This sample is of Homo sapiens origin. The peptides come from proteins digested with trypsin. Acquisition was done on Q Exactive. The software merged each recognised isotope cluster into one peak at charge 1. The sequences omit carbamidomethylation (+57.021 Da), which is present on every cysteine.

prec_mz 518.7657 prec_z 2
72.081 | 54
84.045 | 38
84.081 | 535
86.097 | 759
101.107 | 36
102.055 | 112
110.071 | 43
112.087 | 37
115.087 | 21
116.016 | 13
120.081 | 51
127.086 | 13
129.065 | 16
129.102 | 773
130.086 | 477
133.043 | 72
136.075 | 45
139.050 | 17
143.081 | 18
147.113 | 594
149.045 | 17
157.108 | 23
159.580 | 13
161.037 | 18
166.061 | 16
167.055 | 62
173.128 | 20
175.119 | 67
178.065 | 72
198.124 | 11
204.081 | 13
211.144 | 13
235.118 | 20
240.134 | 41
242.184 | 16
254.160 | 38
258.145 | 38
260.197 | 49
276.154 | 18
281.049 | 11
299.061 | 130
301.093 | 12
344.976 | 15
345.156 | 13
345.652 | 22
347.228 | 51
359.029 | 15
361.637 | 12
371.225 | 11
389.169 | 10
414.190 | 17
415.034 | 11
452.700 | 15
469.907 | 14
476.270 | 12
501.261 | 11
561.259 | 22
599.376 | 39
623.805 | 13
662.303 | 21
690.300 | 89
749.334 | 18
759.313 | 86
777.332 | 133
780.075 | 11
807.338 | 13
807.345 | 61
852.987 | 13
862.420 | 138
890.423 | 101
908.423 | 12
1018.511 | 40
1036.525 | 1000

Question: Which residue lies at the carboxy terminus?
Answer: Lysine (K)

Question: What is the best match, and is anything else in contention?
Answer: RPCFESLK
Confidence: confident, 99%
Close rivals: none in contention

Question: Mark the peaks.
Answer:
immonium E-H2O 84.045
immonium K-NH3 84.081
immonium L/I 86.097
immonium K 101.107
immonium E 102.055
immonium R-NH3 112.087
immonium F 120.081
y1-H2O 129.102
y1-NH3 130.086
immonium C(cam) 133.043
y1 147.113
y2-H2O 242.184
b2 254.160
y2 260.197
b5++ 345.652
y3 347.228
b6++ 389.169
b3 414.190
y4 476.270
b4 561.259
a5 662.303
b5 690.300
a6 749.334
b6 777.332
a7 862.420
b7 890.423
parent 1036.525

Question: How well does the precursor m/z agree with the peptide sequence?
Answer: From the calculated m/z, 518.7659, an error of -0.3 ppm follows.

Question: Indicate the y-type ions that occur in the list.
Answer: y1, y2, y3 and y4.

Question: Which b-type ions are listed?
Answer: b2, b3, b4, b5, b6 and b7.

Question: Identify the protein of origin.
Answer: Afamin (AFM, P43652), residues 507 to 514.